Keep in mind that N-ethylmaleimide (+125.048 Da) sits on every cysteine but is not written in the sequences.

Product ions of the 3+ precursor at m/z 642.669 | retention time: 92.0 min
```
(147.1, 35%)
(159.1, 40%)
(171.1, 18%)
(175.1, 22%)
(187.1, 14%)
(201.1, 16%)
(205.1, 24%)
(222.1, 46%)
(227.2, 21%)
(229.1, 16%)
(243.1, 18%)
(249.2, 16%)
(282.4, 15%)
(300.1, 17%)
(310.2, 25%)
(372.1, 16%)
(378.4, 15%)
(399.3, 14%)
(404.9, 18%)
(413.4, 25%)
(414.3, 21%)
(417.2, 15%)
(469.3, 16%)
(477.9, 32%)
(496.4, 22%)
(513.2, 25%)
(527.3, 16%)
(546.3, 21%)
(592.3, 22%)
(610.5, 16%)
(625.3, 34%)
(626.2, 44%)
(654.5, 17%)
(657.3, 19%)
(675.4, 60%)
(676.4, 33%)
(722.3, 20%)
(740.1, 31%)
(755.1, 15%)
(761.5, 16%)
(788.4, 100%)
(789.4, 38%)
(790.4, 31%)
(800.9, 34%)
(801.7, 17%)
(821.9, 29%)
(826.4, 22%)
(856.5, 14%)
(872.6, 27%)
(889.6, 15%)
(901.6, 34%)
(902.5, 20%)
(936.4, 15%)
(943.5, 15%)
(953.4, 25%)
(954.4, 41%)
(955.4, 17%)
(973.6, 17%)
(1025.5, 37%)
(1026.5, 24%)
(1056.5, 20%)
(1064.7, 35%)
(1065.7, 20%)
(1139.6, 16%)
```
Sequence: (+42.01)-EQLRQEQALLEEIER
Assignment confidence: medium
Lower-ranked matches: none in contention
What each peak is:
| m/z | ion |
|---|---|
| 175.1 | y1 |
| 300.1 | b2 |
| 417.2 | y3 |
| 477.9 | b7 2+ |
| 513.2 | b8 2+ |
| 546.3 | y4 |
| 626.2 | b10 2+ |
| 657.3 | y5-H2O |
| 675.4 | y5 |
| 676.4 | y5 13C |
| 788.4 | y6 |
| 789.4 | y6 13C |
| 826.4 | b6 |
| 901.6 | y7 |
| 902.5 | y7 13C |
| 954.4 | b7 |
| 955.4 | b7 13C |
| 1025.5 | b8 |
| 1026.5 | b8 13C |

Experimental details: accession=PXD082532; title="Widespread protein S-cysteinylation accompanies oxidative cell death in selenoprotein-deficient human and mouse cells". The study's record names Homo sapiens and Mus musculus. Experimental condition: extract: in-gel tryptic digest. The digesting enzyme was trypsin. Fragment spectra were generated by HCD and measured on Orbitrap Fusion Lumos. Expect fragment mass errors of up to 0.5 m/z.